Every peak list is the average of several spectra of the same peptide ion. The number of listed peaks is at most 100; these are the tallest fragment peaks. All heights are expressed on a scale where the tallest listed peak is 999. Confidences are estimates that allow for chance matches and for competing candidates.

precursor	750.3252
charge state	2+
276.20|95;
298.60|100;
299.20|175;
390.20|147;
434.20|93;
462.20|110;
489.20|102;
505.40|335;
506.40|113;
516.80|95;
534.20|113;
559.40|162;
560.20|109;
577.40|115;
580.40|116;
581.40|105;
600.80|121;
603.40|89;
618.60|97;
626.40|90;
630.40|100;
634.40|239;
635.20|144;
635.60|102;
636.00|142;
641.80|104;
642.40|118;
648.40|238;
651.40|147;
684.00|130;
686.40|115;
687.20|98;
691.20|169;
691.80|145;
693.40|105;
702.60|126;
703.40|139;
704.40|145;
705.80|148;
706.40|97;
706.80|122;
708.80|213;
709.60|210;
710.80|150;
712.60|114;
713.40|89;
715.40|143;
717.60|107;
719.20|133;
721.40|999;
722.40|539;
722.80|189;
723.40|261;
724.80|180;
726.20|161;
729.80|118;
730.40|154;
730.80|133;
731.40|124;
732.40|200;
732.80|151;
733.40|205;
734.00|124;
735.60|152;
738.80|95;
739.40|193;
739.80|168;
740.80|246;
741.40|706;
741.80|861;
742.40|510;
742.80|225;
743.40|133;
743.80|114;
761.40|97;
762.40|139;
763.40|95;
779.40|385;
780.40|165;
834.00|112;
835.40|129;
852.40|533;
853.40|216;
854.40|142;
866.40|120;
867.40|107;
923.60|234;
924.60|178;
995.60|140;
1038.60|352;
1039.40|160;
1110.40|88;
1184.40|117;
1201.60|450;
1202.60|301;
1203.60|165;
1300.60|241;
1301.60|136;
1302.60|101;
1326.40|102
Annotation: y2 +TR 276.20, y3 +N 390.20, y4 +D 505.40, y5 +E 634.40, y6 +S 721.40, y7 +M 852.40, y8 +A 923.60, y9 +D 1038.60, y10 +Y 1201.60, y11 +V 1300.60, b3 +AQV 299.20, b5 +YD 577.40, b6 +A 648.40, b7 +M 779.40, b8 +S 866.40, b9 +E 995.60, y6-H2O 703.40, y6-NH3 704.40, y7-NH3 835.40, b5-H2O 559.40, b6-H2O 630.40, b7-H2O 761.40, b7-NH3 762.40, b4 or y8²⁺ 462.20, p-H2O²⁺ 741.80, y4 isotope 506.40, y6 isotope 722.40, b7 isotope 780.40, y7 isotope 853.40, y8 isotope 924.60, y9 isotope 1039.40, y10 isotope 1202.60, y11 isotope 1301.60
Top candidate: AQVYDAMSEDNTR, very high
Elemental formula: C60H94N18O25S
Stretches of unproven order: A1-Q2, T12-R13

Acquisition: The sample comes from Danio rerio. Peptide fragmentation: CID. Expect fragment mass errors of up to 0.5 m/z.